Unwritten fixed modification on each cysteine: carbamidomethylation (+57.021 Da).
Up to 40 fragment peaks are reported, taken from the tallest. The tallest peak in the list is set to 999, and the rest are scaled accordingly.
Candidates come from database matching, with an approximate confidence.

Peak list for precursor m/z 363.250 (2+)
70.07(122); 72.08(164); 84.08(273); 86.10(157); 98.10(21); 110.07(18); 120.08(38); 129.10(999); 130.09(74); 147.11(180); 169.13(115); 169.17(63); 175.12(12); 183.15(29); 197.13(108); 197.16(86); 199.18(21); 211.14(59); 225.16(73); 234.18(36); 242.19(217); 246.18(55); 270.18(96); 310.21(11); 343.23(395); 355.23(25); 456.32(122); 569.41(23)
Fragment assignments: {"147.11": "y1", "246.18": "y2", "343.23": "y3", "456.32": "y4", "270.18": "b3", "129.10": "y1-H2O", "130.09": "y1-NH3", "242.19": "a3", "169.13": "internal PV-CO", "183.15": "internal LP-CO", "197.13": "internal PV", "211.14": "internal LP", "310.21": "internal LPV", "70.07": "P immonium", "72.08": "V immonium", "84.08": "K-NH3 immonium", "86.10": "L/I immonium"}
Candidates:
- VIGLPVK: high
- LGVPLVK: very low
The fragments do not clearly separate these candidates.
Chemical formula: C35H64N8O8 | Calculated mass: 724.4847 Da | Intensity explained: 88% | Measured neutral mass: 724.485 Da | Order taken from the database: V1-G3

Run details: The digestion used trypsin. Instrument and fragmentation method: Q Exactive HF, HCD.